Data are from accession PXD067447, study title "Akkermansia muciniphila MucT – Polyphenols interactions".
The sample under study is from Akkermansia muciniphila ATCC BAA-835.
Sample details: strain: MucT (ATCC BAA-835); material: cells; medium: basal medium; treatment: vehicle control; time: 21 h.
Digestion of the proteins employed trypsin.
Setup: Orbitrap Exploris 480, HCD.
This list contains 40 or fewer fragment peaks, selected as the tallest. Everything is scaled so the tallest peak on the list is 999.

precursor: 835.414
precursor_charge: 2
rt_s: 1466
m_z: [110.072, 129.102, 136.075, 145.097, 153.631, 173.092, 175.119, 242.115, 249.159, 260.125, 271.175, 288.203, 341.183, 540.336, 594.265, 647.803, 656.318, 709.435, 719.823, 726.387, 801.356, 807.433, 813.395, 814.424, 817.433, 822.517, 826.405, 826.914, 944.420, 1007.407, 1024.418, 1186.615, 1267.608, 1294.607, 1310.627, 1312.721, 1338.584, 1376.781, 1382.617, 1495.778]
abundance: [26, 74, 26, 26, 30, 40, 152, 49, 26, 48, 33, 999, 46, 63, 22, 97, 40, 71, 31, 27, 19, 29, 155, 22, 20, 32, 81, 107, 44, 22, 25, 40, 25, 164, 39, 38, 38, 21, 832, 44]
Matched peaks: y1 +R at 175.119, y2 +L at 288.203, y7 at 944.420, y10^2 +PNR at 656.318, b2 +TA at 173.092, b3 +S at 260.125, b7 at 726.387, b12 at 1382.617, y2-NH3 at 271.175, y10-NH3 at 1294.607, y10-NH3^2 at 647.803, b3-H2O at 242.115, b4-H2O at 341.183, a2 at 145.097, parent-H2O^2 at 826.405, Y immonium at 136.075, parent-H2O^2 iso1 at 826.914
Hits:
1) TASVPNRGC[Propionamide]YFDLR [likely, 70%]
Observed mass: 1668.813 Da